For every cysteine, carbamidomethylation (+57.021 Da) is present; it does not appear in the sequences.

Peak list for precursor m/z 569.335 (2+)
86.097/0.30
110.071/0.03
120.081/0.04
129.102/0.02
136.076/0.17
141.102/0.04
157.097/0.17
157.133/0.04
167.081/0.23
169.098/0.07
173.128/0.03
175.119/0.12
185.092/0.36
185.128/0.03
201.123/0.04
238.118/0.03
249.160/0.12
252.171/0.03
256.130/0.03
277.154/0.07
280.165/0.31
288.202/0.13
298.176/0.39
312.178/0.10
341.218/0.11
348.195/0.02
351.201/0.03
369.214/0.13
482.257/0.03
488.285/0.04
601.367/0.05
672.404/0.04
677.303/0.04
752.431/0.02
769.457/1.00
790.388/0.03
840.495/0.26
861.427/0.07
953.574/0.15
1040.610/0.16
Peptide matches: {"PSLAPAIAEIR": 0.99}
Modified residues: none
Elemental formula: C51H88N14O15
Share of listed intensity explained: 83%
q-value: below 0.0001
Peak identities: 769.46 = y_7; 298.18 = b_3; 185.09 = b_2; 280.17 = b_3-18; 86.10 = imm. L/I; 840.50 = y_8; 167.08 = b_2-18; 157.10 = a_2; 1040.61 = y_10; 953.57 = y_9; 369.21 = b_4; 288.20 = y_2; 175.12 = y_1; 341.22 = a_4; 169.10 = AP internal; 601.37 = y_5; 672.40 = y_6; 201.12 = SL internal; 141.10 = AP-28 internal; 157.13 = LA-28 internal; 488.29 = y_4; 185.13 = LA internal; 173.13 = SL-28 internal; 351.20 = b_4-18; 752.43 = y_7-17

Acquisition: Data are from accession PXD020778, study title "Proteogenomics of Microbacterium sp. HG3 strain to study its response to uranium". Origin (species): Microbacterium sp. Sample details: strain: HG3. The proteins had been digested by trypsin. For these measurements the instrument was Q Exactive HF.